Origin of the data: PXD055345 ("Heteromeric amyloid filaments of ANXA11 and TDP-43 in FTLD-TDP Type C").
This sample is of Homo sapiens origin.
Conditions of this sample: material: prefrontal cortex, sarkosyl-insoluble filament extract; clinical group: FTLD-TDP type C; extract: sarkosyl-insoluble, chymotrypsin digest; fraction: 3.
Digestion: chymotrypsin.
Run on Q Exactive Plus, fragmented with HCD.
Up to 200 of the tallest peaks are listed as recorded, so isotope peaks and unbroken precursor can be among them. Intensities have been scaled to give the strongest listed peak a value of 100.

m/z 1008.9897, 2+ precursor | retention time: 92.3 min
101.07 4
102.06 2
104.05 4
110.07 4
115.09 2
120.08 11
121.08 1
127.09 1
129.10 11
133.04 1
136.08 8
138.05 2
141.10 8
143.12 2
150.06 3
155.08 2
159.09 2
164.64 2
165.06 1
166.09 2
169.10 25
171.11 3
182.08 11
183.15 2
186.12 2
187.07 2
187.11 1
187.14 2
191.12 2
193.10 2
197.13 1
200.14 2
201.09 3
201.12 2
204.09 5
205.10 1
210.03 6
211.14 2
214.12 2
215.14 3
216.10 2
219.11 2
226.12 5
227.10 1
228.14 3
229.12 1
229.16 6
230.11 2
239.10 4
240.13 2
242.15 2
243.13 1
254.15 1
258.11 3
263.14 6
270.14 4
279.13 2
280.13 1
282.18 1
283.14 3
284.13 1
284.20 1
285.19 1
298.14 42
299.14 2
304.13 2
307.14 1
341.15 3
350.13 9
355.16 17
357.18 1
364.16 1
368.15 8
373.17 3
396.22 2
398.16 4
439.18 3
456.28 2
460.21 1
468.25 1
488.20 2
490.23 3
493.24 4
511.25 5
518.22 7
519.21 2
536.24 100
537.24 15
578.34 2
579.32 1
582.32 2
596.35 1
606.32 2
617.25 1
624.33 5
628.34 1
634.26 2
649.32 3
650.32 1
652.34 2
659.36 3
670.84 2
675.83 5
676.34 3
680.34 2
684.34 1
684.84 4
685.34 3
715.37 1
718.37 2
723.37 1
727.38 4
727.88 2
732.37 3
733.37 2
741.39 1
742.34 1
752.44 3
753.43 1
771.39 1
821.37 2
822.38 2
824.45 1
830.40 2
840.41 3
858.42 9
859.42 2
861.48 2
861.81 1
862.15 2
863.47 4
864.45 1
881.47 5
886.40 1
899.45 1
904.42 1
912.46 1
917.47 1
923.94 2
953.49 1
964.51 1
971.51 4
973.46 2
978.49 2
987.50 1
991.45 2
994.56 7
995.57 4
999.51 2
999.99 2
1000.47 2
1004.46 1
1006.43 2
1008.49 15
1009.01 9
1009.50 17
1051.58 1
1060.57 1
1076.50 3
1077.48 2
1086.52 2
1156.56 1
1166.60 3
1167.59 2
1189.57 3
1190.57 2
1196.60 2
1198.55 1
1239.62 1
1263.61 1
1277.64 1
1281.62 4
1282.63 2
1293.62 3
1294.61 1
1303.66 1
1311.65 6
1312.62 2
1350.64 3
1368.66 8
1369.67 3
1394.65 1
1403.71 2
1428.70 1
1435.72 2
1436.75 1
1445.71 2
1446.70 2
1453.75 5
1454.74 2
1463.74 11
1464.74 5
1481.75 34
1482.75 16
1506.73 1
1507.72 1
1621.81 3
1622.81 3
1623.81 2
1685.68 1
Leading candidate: LGPQDLKELGDDSLPAEGY
Confidence in the match: secure, 99%
Monoisotopic mass: 2015.9688 Da
Backbone bonds with an ion: 16 of 18
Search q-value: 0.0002
Residues whose order the peaks leave open: L1-G2, P3-Q4
Fragment matches: 101.07 = Q immonium, 102.06 = E immonium, 127.09 = GP-CO internal, 136.08 = Y immonium, 141.10 = PA-CO internal, 143.12 = a2, 155.08 = GP internal, 169.10 = PA internal, 171.11 = b2, 182.08 = y1, 183.15 = LP-CO internal, 187.07 = EG internal, 201.09 = AE internal, 201.12 = SL internal, 211.14 = LP internal, 215.14 = EL-CO internal, 226.12 = PQ internal, 229.12 = DL internal, 239.10 = y2, 243.13 = EL internal, 258.11 = AEG internal, 282.18 = LPA internal, 283.14 = GPQ internal, 298.14 = PAE internal, 299.14 = PAE internal isotope, 341.15 = PQD internal, 350.13 = y3-H2O, 355.16 = PAEG internal, 357.18 = QDL internal, 368.15 = y3, 396.22 = b4, 398.16 = GPQD internal, 439.18 = y4, 493.24 = b5-H2O, 511.25 = b5, 518.22 = y5-H2O, 536.24 = y5, 537.24 = y5 isotope, 582.32 = PQDLK internal, 606.32 = b6-H2O, 624.33 = b6, 649.32 = y6, 675.83 = b13-H2O²⁺, 676.34 = b13-H2O²⁺ isotope, 684.84 = b13²⁺, 685.34 = b13²⁺ isotope, 732.37 = b14-H2O²⁺, 752.44 = b7, 863.47 = b8-H2O, 864.45 = b8-NH3, 881.47 = b8, 923.94 = y17²⁺, 994.56 = b9, 995.57 = b9 isotope, 999.99 = parent-H2O²⁺, 1000.47 = parent-NH3²⁺, 1051.58 = b10, 1166.60 = b11, 1167.59 = b11 isotope, 1281.62 = b12, 1282.63 = b12 isotope, 1350.64 = b13-H2O, 1368.66 = b13, 1369.67 = b13 isotope, 1453.75 = a14, 1454.74 = a14 isotope, 1463.74 = b14-H2O, 1464.74 = b14-H2O isotope, 1481.75 = b14, 1482.75 = b14 isotope, 1506.73 = y14, 1507.72 = y14 isotope